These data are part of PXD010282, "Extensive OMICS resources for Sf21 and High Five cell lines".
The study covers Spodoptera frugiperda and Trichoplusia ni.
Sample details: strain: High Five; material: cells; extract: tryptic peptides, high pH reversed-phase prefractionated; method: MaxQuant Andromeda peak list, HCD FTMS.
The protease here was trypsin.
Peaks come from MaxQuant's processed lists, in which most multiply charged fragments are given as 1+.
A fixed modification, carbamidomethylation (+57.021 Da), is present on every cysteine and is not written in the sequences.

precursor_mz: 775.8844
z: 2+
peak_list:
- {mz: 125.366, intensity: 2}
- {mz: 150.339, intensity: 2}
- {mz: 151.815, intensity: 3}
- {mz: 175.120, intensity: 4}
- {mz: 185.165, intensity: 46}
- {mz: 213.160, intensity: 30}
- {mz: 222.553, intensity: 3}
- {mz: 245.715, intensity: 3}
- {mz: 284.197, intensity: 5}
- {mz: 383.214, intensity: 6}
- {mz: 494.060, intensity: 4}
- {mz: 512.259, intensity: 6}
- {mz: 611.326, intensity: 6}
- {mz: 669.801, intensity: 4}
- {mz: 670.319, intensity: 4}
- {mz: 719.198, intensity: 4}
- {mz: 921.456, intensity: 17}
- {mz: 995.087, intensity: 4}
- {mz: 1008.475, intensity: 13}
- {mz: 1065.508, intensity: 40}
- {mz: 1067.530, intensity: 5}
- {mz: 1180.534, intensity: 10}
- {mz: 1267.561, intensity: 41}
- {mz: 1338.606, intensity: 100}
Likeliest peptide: IVASDGSFYVEHAR
Certainty: 99%
Theoretical neutral mass: 1549.7525 Da; Error: +1.1 ppm; Explained intensity: 91%; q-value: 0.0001; Source protein: ADAM10 endopeptidase (LOC113500625, A0A7E5W9F3); Protein positions: 129-142; Taxon: Trichoplusia ni; Measured neutral mass: 1549.754 Da; Order not shown by the fragments: I1-V2, F8-Y9, H12-A13
Fragment annotation:
1338.606 → y12
185.165 → a2
1267.561 → y11
1065.508 → y9
213.160 → b2
921.456 → y7
1008.475 → y8
1180.534 → y10
383.214 → y3
512.259 → y4
611.326 → y5
284.197 → b3
669.801 → y12(2+)
175.120 → y1